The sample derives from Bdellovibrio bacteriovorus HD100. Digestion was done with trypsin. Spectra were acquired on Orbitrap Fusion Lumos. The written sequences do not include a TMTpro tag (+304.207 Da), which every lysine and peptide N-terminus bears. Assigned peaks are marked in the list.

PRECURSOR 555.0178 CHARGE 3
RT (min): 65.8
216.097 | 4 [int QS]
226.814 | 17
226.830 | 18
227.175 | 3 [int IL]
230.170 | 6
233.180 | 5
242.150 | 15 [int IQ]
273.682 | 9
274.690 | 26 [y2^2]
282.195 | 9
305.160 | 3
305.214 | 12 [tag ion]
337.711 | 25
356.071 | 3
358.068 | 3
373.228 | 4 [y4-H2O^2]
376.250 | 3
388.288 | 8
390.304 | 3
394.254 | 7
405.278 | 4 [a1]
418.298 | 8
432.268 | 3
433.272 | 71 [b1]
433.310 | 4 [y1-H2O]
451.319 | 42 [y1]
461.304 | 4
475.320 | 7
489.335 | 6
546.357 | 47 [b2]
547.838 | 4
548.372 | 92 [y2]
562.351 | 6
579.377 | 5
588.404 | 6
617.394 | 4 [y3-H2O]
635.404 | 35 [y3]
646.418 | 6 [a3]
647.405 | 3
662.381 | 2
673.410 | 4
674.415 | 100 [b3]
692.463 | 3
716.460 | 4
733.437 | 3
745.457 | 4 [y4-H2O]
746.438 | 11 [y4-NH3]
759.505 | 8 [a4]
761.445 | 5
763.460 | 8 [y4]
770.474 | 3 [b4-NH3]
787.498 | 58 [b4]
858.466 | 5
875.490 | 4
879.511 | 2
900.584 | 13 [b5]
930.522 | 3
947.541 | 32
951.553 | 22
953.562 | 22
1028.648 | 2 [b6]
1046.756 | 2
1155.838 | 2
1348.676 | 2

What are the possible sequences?
QIQILQSPK (0.99)

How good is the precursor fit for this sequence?
Theoretical m/z 555.0181; mass error -0.6 ppm.

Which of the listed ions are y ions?
y1, y2, y3 and y4.

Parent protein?
Transcription regulator containing cAMP-binding domain (Bd2591, Q6MK23), residues 206 to 214.

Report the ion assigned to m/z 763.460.
You are looking at y4 at m/z 763.460, which corresponds to the last 4 residues (QSPK), charge 1+.